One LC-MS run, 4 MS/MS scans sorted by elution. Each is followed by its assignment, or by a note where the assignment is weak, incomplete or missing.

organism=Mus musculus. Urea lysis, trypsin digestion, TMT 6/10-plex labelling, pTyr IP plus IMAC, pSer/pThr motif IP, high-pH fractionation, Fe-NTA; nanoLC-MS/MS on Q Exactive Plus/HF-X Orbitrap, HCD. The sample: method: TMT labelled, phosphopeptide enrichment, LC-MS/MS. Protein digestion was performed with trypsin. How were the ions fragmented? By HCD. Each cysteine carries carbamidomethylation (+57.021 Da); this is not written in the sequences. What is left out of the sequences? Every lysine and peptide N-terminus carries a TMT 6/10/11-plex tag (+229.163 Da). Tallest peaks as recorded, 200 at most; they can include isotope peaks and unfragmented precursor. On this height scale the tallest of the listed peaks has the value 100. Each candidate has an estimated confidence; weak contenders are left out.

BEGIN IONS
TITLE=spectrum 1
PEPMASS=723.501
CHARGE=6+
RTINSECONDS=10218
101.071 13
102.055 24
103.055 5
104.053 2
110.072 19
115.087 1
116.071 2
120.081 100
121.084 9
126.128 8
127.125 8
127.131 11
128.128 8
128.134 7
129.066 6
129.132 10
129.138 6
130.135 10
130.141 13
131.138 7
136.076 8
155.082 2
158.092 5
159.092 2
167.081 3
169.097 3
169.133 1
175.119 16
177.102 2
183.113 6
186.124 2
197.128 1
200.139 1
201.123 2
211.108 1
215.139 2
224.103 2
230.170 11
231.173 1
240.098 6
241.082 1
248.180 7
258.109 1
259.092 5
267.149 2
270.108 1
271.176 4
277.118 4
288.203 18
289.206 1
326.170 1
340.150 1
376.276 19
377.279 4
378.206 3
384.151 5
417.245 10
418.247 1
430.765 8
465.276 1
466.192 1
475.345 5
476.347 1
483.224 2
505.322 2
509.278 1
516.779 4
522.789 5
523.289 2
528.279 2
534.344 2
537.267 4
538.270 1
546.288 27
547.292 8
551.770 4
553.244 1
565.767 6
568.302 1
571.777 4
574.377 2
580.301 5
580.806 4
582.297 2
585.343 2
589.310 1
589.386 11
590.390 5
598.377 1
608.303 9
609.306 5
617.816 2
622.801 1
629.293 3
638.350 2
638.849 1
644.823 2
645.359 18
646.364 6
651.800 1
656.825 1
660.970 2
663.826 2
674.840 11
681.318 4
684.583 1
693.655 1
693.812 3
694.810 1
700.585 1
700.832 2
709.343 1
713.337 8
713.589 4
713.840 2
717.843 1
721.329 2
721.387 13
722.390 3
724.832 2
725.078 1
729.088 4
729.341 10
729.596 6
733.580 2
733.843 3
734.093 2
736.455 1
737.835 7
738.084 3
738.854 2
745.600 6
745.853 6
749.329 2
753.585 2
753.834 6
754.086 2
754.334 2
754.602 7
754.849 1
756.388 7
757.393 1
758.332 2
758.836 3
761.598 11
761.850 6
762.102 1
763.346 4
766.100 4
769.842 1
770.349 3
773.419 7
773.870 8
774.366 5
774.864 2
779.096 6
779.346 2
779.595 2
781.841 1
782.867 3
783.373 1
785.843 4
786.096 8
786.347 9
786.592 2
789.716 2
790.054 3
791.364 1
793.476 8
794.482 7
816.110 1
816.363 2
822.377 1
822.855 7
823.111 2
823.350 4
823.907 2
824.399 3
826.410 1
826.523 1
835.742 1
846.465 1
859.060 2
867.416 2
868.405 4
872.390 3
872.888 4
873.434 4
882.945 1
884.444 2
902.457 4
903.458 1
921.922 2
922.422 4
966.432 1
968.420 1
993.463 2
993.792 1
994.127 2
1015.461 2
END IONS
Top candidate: SAKDS[Phospho]DDEEEVVHVDRDHFM[Oxidation]DEFFEQVEEIR
Reliability: 85%
Also possible: S[Phospho]AKDSDDEEEVVHVDRDHFM[Oxidation]DEFFEQVEEIR, probability 15%
Peak annotations, assuming the first:
- 101.071: immonium Q
- 102.055: immonium E
- 104.053: immonium M
- 110.072: immonium H
- 120.081: immonium F
- 121.084: immonium F+i
- 126.128: reporter
- 127.125: reporter
- 127.131: reporter
- 128.128: reporter
- 128.134: reporter
- 129.132: reporter
- 129.138: reporter
- 130.135: reporter
- 130.141: reporter
- 131.138: reporter
- 158.092: y1-17
- 175.119: y1
- 230.170: tag ion
- 231.173: tag ion+i
- 240.098: int EQ-18
- 241.082: int EE-18
- 258.109: int EQ
- 259.092: int EE
- 271.176: y2-17
- 277.118: int EF
- 288.203: y2
- 289.206: y2+i
- 378.206: y6-18^2
- 417.245: y3
- 418.247: y3+i
- 430.765: b4^2
- 465.276: b5-98^2
- 522.789: b6-98^2
- 523.289: b6-98^2+i
- 528.279: y4-18
- 546.288: y4
- 547.292: y4+i
- 571.777: b6^2
- 580.301: b7-98^2
- 580.806: b7-98^2+i
- 629.293: b7^2
- 644.823: b8-98^2
- 645.359: y5
- 646.364: y5+i
- 693.655: b14^3
- 693.812: b8^2
- 709.343: b9-98^2
- 749.329: b9-18^2
- 756.388: y6-17
- 757.393: y6-17+i
- 758.332: b9^2
- 773.419: y6
- 773.870: b10-98^2
- 774.366: b10-98^2+i
- 774.864: b10-98^2+2i
- 785.843: y12-17^2
- 786.347: y18^3
- 822.377: b17^3
- 822.855: b10^2
- 823.350: b10^2+i
- 872.390: b11^2
- 872.888: b11^2+i
- 884.444: y7-18
- 902.457: y7
- 903.458: y7+i
- 921.922: b12^2
- 922.422: b12^2+i

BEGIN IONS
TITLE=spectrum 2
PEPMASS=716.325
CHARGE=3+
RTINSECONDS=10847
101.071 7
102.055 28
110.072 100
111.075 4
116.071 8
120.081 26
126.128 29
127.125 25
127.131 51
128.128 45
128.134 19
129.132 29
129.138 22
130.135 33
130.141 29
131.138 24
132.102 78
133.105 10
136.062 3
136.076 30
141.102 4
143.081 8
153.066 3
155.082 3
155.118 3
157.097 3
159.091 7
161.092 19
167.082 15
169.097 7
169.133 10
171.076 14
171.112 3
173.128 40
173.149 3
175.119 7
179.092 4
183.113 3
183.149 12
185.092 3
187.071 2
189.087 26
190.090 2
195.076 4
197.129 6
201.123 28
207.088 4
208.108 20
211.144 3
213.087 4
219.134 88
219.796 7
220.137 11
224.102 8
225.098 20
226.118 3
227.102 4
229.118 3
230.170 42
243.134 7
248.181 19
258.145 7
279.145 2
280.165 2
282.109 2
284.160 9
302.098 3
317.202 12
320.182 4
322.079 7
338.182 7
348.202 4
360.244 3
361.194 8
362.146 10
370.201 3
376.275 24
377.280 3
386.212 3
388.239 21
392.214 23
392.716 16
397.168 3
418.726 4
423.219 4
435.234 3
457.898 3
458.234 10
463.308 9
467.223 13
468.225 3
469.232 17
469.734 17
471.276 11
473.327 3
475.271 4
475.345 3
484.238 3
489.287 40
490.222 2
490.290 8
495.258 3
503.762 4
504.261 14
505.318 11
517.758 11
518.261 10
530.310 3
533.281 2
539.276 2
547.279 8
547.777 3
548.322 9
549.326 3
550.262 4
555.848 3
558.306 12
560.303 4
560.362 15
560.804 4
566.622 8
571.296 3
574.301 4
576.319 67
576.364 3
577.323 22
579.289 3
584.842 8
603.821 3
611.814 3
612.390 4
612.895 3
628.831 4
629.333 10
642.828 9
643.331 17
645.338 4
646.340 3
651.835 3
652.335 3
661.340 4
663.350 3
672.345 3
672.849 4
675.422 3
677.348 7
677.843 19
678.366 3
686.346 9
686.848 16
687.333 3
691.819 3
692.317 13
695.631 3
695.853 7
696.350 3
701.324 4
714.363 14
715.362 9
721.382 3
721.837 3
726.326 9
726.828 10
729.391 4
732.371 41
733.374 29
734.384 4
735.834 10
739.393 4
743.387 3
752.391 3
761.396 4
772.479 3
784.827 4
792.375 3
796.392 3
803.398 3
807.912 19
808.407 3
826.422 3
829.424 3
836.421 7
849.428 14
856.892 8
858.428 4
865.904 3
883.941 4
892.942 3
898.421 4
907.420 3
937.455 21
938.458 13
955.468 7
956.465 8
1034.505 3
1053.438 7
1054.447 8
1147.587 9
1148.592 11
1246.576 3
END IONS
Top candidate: SATSSS[Phospho]PGS[Phospho]PIHSLETSL
Reliability: 45%
Also possible: SATSSS[Phospho]PGS[Phospho]PLHSLETSL, probability 45%; SATSS[Phospho]SPGS[Phospho]PIHSLETSL, probability 5%
Peak annotations, assuming the first:
- 102.055: immonium E
- 110.072: immonium H
- 111.075: immonium H+i
- 126.128: reporter
- 127.125: reporter
- 127.131: reporter
- 128.128: reporter
- 128.134: reporter
- 129.132: reporter
- 129.138: reporter
- 130.135: reporter
- 130.141: reporter
- 131.138: reporter
- 132.102: y1
- 133.105: y1+i
- 201.123: y2-18
- 219.134: y2
- 220.137: y2+i
- 230.170: tag ion
- 317.202: b1
- 320.182: y3
- 322.079: int S[Phospho]PG
- 338.182: int IHS
- 348.202: int PIH
- 360.244: a2
- 388.239: b2
- 435.234: int PIHS
- 467.223: int HSLE
- 468.225: int HSLE+i
- 471.276: b3-18
- 489.287: b3
- 490.290: b3+i
- 533.281: y10-98^2
- 548.322: a4
- 549.326: a4+i
- 558.306: b4-18
- 576.319: b4
- 577.323: b4+i
- 645.338: b5-18
- 646.340: b5-18+i
- 663.350: b5
- 732.371: b6-98
- 733.374: b6-98+i
- 829.424: b7-98
- 1053.438: b9-98
- 1054.447: b9-98+i

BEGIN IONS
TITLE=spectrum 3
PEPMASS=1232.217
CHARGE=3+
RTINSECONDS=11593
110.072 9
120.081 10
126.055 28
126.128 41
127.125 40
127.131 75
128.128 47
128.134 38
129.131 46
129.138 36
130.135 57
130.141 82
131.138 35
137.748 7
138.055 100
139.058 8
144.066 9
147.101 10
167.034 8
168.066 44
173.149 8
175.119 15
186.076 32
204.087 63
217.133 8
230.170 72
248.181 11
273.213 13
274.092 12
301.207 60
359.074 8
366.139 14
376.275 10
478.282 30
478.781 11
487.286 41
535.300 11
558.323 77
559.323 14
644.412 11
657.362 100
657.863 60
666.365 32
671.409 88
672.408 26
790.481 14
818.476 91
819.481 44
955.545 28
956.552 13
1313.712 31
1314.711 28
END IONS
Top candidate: AWALFPPSDDYDDTDDDDPFNPQES[Phospho]KR
Reliability: 90%
Also possible: nothing close
Peak annotations:
- 120.081: immonium F
- 126.128: reporter
- 127.125: reporter
- 127.131: reporter
- 128.128: reporter
- 128.134: reporter
- 129.131: reporter
- 129.138: reporter
- 130.135: reporter
- 130.141: reporter
- 131.138: reporter
- 175.119: y1
- 230.170: tag ion
- 273.213: a1
- 301.207: b1
- 478.282: y6-98^2
- 478.781: y6-98^2+i
- 487.286: b2
- 535.300: y7-98^2
- 558.323: b3
- 559.323: b3+i
- 657.362: y9-98^2
- 657.863: y9-98^2+i
- 671.409: b4
- 672.408: b4+i
- 790.481: a5
- 818.476: b5
- 819.481: b5+i
- 955.545: y6-98
- 956.552: y6-98+i
- 1313.712: y9-98
- 1314.711: y9-98+i

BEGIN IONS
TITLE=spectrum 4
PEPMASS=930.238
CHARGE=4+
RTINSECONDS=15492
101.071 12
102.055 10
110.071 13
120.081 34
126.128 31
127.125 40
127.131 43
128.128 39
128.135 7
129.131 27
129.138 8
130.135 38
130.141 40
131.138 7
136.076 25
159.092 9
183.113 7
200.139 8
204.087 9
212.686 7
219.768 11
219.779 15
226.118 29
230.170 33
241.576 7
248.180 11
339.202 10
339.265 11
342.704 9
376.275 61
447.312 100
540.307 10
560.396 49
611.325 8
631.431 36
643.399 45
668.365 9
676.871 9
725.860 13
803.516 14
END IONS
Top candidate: LSNVSS[Phospho]SGS[Phospho]INLLESPQLATLAEDVTAALAK
Reliability: 5%
Also possible: LSNVS[Phospho]S[Phospho]SGSINLLESPQLATLAEDVTAALAK, probability 5%; LSNVSS[Phospho]SGSINLLES[Phospho]PQLATLAEDVTAALAK, probability 5%; LSNVS[Phospho]SSGS[Phospho]INLLESPQLATLAEDVTAALAK, probability 5%
Peak annotations, assuming the first:
- 101.071: immonium Q
- 102.055: immonium E
- 126.128: reporter
- 127.125: reporter
- 127.131: reporter
- 128.128: reporter
- 128.135: reporter
- 129.131: reporter
- 129.138: reporter
- 130.135: reporter
- 130.141: reporter
- 131.138: reporter
- 226.118: int PQ
- 230.170: tag ion
- 339.202: int PQL
- 376.275: y1
- 447.312: y2
- 560.396: y3
- 631.431: y4
- 643.399: b4
- 803.516: y6